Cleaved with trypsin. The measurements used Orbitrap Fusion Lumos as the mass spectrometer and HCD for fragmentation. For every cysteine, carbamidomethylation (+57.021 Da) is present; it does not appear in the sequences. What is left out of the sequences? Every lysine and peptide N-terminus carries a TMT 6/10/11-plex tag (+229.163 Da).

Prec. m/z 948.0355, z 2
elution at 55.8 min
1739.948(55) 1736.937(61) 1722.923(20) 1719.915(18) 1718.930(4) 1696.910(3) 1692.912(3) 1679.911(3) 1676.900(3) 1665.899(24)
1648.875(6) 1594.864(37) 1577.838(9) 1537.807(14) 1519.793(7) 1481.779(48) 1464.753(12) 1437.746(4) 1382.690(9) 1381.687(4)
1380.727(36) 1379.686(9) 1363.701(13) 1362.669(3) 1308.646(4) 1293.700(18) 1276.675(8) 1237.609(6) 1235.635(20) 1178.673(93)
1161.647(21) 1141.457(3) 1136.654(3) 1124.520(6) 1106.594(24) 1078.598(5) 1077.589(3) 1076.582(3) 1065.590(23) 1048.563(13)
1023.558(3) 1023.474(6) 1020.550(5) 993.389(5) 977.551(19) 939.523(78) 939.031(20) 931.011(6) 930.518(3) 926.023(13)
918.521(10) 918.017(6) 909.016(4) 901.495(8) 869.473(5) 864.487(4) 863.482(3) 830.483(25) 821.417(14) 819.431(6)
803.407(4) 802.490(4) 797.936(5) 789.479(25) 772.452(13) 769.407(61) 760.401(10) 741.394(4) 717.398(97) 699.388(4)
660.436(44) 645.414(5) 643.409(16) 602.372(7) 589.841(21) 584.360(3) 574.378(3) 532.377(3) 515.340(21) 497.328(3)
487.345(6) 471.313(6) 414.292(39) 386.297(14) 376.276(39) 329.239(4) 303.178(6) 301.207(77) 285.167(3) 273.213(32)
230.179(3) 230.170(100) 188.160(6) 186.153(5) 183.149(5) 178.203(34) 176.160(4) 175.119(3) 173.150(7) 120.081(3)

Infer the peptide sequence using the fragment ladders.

A precursor at m/z 948.0355 with charge 2+ means a neutral mass of 1894.056 Da.

y ions in order from the C-terminus, measured from water plus a proton (19.018):
y1 376.276: +357.258 = K(+229.16)
y2 532.377: +156.101 = R
y3 660.436: +128.059 = Q
y4 789.479: +129.043 = E
y5 918.521: +129.042 = E
y6 1065.590: +147.069 = F
y7 1178.673: +113.083 = L/I
y8 1293.700: +115.027 = D
y9 1380.727: +87.027 = S
y10 1481.779: +101.052 = T
y11 1594.864: +113.085 = L/I
Beyond the last y ion, up to the whole peptide (MH+): 300.20 = A with the terminal +229.16

b ions, from the N-terminus, starting at a proton (1.007):
b1 301.207: +300.200 = A with the terminal +229.16
b2 414.292: +113.085 = L/I
b3 515.340: +101.048 = T
b4 602.372: +87.032 = S
b5 717.398: +115.026 = D
b6 830.483: +113.085 = L/I
b7 977.551: +147.068 = F
b8 1106.594: +129.043 = E
b9 1235.635: +129.041 = E
b10 1363.701: +128.066 = Q
b11 1519.793: +156.092 = R
Gap between the last b ion and the whole peptide (MH+, less water): 357.26 = K(+229.16)

The matching peptide is ALTSDIFEEQRK; 1894.057 Da is its calculated mass. The mass differences alone cannot distinguish L from I.

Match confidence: 99%
Ions assigned: 120.081: F immonium, 230.170: whole tag, 273.213: a1, 285.167: internal-QR, 301.207: b1, 376.276: y1, 386.297: a2, 414.292: b2, 487.345: a3, 497.328: b3-H2O, 515.340: b3, 532.377: y2, 574.378: a4, 584.360: b4-H2O, 589.841: y7 2+, 602.372: b4, 643.409: y3-NH3, 660.436: y3, 699.388: b5-H2O, 717.398: b5, 741.394: y10 2+, 760.401: b11 2+, 772.452: y4-NH3, 789.479: y4, 797.936: y11 2+, 802.490: a6, 830.483: b6, 901.495: y5-NH3, 918.521: y5, 939.031: p-H2O 2+, 939.523: p-NH3 2+, 977.551: b7, 1048.563: y6-NH3, 1065.590: y6, 1078.598: a8, 1106.594: b8, 1161.647: y7-NH3, 1178.673: y7, 1235.635: b9, 1276.675: y8-NH3, 1293.700: y8, 1363.701: b10, 1380.727: y9, 1464.753: y10-NH3, 1481.779: y10, 1519.793: b11, 1577.838: y11-NH3, 1594.864: y11